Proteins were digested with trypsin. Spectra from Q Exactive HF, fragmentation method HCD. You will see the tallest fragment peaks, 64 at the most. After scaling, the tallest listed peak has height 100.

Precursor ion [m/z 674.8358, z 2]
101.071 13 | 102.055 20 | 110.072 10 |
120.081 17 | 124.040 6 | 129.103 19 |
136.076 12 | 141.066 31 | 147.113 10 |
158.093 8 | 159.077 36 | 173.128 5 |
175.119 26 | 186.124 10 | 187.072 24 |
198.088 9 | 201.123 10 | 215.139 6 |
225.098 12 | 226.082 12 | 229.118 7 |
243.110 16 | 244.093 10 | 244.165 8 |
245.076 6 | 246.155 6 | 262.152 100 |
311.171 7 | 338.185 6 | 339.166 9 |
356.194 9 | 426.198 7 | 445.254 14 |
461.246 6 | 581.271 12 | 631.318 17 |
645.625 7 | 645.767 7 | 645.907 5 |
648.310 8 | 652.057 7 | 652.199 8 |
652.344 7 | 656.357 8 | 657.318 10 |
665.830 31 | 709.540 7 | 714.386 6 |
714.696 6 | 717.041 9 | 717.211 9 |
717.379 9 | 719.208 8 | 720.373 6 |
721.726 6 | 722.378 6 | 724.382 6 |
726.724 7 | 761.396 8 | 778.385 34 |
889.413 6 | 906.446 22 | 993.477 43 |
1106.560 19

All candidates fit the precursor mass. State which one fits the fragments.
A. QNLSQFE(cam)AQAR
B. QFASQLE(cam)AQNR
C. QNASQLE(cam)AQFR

Option A, QNLSQFE(cam)AQAR. b and y ions matched: 10 for A, 1 for B and 3 for C.

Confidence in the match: very likely
Fragment ions:
- y1, 175.12
- y2, 246.16
- y4, 445.25
- y5, 631.32
- y6, 778.39
- y7, 906.45
- y8, 993.48
- y9, 1106.56
- b2, 243.11
- b3, 356.19
- y1-NH3, 158.09
- y7-NH3, 889.41
- b2-H2O, 225.10
- b2-NH3, 226.08
- b3-H2O, 338.19
- b3-NH3, 339.17
- b4-NH3, 426.20
- a1, 101.07
- prec-H2O 2+, 665.83
- immonium F, 120.08